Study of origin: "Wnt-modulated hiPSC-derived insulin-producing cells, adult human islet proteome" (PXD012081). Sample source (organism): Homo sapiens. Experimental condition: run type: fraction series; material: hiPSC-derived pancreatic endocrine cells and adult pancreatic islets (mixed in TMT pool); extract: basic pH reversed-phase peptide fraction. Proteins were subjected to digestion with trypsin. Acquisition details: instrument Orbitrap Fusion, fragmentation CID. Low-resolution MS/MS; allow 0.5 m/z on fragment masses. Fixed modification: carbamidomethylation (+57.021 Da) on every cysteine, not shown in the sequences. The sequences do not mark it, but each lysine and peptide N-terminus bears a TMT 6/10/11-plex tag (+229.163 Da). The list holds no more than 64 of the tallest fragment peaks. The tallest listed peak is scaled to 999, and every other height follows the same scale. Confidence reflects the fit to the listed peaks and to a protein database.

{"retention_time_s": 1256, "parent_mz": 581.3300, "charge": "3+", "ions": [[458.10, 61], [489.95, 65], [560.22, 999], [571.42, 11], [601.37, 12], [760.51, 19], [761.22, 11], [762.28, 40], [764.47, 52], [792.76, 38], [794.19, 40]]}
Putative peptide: EM[Oxidation]KDYGPAK
How sure: 90%
Mods: oxidation on M2
Formula: C69[13C]12H131N14[15N]3O22S
Calculated monoisotopic mass: 1740.9689 Da
Mass error: -0.4 ppm
Backbone bonds with an ion: 2 of 8
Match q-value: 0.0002
Organism: Homo sapiens
Explained peaks: 489.95 b4^2; 601.37 y4; 764.47 y5